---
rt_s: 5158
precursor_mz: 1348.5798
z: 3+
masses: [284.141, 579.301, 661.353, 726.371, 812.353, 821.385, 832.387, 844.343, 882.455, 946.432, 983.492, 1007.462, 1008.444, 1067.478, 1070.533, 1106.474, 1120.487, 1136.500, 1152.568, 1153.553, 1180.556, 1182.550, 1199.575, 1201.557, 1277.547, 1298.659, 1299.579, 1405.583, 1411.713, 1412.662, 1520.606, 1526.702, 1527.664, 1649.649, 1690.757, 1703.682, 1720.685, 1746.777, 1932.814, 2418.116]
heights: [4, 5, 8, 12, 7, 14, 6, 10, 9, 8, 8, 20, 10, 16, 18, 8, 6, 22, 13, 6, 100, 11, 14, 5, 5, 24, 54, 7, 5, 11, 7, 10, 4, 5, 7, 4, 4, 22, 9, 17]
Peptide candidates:
  AEIAHYFNC(cam)GNQDEAIDYWGYNIYEWC(cam)GENTIK (confident)
Calculated monoisotopic mass: 4042.7203 Da | Share of listed intensity explained: 40% | Bonds covered: 16 of 32 | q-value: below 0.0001 | From protein: 1,3-beta-glucanosyltransferase (SMACR_05105, A0A8S8ZMX4) | Position in protein: 207-239 | Organism: Sordaria macrospora
Fragment annotation: 661.353 -> y6, 821.385 -> y7, 832.387 -> b7, 946.432 -> b8, 1007.462 -> y8, 1106.474 -> b9, 1136.500 -> y9, 1277.547 -> b11, 1299.579 -> y10, 1405.583 -> b12, 1412.662 -> y11, 1520.606 -> b13, 1526.702 -> y12, 1649.649 -> b14, 1703.682 -> b15-NH3, 1720.685 -> b15, 1746.777 -> y14

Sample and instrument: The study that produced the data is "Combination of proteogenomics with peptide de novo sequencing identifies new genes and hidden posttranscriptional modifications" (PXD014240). Organism(s): Sordaria macrospora. Sample conditions: strain: R19027 (wild type); genotype: wild type; genome: PRJNA391581; material: mycelium; time: 7 days; medium: BMM liquid medium; method: trypsin digestion, pH 8. The proteins underwent trypsin digestion.